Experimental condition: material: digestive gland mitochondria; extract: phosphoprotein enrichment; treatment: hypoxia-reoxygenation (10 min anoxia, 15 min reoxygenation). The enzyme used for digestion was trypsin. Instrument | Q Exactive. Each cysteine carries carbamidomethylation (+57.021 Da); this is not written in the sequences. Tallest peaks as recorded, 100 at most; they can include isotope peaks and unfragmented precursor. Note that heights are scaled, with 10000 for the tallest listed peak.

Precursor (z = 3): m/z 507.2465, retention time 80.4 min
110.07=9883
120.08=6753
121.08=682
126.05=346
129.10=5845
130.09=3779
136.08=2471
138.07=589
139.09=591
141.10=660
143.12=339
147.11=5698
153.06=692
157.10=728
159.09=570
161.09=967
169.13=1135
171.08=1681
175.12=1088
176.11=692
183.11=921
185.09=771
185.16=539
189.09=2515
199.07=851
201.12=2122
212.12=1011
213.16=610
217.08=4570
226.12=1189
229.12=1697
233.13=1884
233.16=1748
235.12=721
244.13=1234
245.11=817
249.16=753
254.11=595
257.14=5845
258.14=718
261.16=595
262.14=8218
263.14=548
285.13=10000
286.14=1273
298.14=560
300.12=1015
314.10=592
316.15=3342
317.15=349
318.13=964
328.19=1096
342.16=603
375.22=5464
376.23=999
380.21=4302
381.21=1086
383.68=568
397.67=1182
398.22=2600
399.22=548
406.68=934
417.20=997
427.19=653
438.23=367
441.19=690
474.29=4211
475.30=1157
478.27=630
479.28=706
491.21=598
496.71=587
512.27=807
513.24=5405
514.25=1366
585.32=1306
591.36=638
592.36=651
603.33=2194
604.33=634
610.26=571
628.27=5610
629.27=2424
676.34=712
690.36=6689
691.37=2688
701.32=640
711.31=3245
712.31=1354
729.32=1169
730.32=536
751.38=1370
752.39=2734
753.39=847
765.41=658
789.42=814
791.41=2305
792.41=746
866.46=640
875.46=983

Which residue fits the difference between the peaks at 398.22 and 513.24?
The spacing comes out at 115.02. That corresponds to aspartate (D), residue mass 115.03.

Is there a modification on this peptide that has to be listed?
No reportable modification.

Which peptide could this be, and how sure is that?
{"HFIDDTTSEVLDK": 0.99}

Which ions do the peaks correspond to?
147.11 is y(1), 262.14 is y(2), 375.22 is y(3), 474.29 is y(4), 603.33 is y(5), 690.36 is y(6), 791.41 is y(7), 285.13 is b(2), 398.22 is b(3), 513.24 is b(4), 628.27 is b(5), 729.32 is b(6), 129.10 is y(1)-18, 130.09 is y(1)-17, 244.13 is y(2)-18, 245.11 is y(2)-17, 585.32 is y(5)-18, 380.21 is b(3)-18, 610.26 is b(5)-18, 711.31 is b(6)-18, 406.68 is b(7)-18^2+, 257.14 is a(2), 701.32 is a(6), 161.09 is internal TS-28, 171.08 is internal TS-18, 185.16 is internal VL-28, 189.09 is internal TS, 199.07 is internal DT-18, 201.12 is internal ID-28, 213.16 is internal VL, 217.08 is internal DT, 229.12 is internal ID, 233.16 is internal FI-28, 261.16 is internal FI, 298.14 is internal SEV-18, 300.12 is internal DTT-18, 316.15 is internal SEV, 318.13 is internal DTT, 328.19 is internal VLD, 417.20 is internal TSEV, 491.21 is internal FIDD, 110.07 is imm H, 120.08 is imm F, 121.08 is imm F isotope, 258.14 is a(2) isotope, 263.14 is y(2) isotope, 286.14 is b(2) isotope, 317.15 is internal SEV isotope, 376.23 is y(3) isotope, 381.21 is b(3)-18 isotope, 399.22 is b(3) isotope, 475.30 is y(4) isotope, 514.25 is b(4) isotope, 629.27 is b(5) isotope, 691.37 is y(6) isotope, 712.31 is b(6)-18 isotope, 730.32 is b(6) isotope, 792.41 is y(7) isotope

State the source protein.
Tumor necrosis factor alpha-induced protein 8-like protein (MEDL_10306, A0A8S3QJA0), residues 94 to 106.